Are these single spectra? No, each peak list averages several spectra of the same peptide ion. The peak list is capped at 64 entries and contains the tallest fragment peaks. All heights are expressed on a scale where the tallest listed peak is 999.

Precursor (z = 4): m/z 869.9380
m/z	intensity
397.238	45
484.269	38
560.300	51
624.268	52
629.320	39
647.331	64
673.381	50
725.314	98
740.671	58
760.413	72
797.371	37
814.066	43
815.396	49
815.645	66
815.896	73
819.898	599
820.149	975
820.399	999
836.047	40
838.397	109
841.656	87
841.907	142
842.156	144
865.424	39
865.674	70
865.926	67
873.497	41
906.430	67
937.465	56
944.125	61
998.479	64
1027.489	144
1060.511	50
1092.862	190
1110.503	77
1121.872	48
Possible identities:
  ISPVSYLLVDGIPHEDHMNHTALVLTC(+57.02)TSTR (0.90)
Modifications: carbamidomethylation on C27
Elemental formula: C151H242N42O48S2
Peak identities: 397.238 (b4) | 484.269 (b5) | 560.300 (internal-PVSYL) | 624.268 (y5) | 629.320 (b6-H2O) | 647.331 (b6) | 673.381 (internal-PVSYLL) | 725.314 (y6) | 740.671 (y19³⁺) | 760.413 (b7) | 797.371 (y21³⁺) | 819.898 (y29⁴⁺) | 820.149 (y29⁴⁺ iso1) | 820.399 (y29⁴⁺ iso2) | 838.397 (y7) | 841.656 (y30⁴⁺) | 841.907 (y30⁴⁺ iso1) | 842.156 (y30⁴⁺ iso2) | 865.424 (precursor-H2O⁴⁺) | 865.674 (precursor-NH3⁴⁺) | 865.926 (precursor-NH3⁴⁺ iso1) | 873.497 (b8) | 906.430 (y24³⁺) | 937.465 (y8) | 944.125 (y25³⁺) | 998.479 (y26³⁺) | 1027.489 (y27³⁺) | 1060.511 (y28³⁺) | 1092.862 (y29³⁺) | 1110.503 (y19²⁺) | 1121.872 (y30³⁺)

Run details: Origin (species): Zea mays. Precursors were fragmented using CID.